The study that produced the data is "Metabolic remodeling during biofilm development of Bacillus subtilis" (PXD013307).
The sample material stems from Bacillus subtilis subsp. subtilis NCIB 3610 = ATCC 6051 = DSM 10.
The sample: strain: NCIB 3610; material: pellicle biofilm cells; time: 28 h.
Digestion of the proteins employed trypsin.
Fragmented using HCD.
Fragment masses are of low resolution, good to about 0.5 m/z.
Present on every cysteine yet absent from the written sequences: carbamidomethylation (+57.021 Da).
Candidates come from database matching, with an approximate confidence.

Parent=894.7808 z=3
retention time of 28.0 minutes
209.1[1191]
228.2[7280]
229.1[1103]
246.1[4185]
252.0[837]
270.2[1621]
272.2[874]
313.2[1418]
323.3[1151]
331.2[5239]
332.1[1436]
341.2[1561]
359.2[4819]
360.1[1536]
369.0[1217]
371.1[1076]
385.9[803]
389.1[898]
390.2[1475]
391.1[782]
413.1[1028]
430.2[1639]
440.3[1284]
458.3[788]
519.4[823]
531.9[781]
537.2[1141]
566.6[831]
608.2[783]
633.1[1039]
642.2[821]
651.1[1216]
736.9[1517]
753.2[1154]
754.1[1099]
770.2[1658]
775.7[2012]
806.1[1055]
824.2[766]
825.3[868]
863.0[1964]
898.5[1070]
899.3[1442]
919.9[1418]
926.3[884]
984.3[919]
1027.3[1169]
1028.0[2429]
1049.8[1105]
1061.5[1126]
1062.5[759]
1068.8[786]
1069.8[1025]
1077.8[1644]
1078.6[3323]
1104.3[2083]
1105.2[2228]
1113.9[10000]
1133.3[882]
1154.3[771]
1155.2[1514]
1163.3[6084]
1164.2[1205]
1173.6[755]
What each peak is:
390.2: y3 +SRK
519.4: y4 +E
385.9: y6^2+ +HN
898.5: y8 +GA
1061.5: y9 +Y
736.9: y14^2+
1027.3: y19^2+
1077.8: y20^2+ +T
246.1: b3 +STG
359.2: b4 +L
458.3: b5 +V
824.2: y7-NH3
228.2: b3-H2O
341.2: b4-H2O
440.3: b5-H2O
331.2: a4
775.7: b16^2+ or y22^3+
360.1: b4 M+1
1062.5: y9 M+1
Peptide call: STGLVATSEINHATPAAYGAHNESRK - 99%
Elemental formula: C113H180N36O40
Calculated monoisotopic mass: 2681.3158 Da
Precursor error: +1.8 ppm
Bond coverage: 11 of 25
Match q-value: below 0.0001
From protein: Alkaline phosphatase 4 (phoA, P19406)
Location: 148-173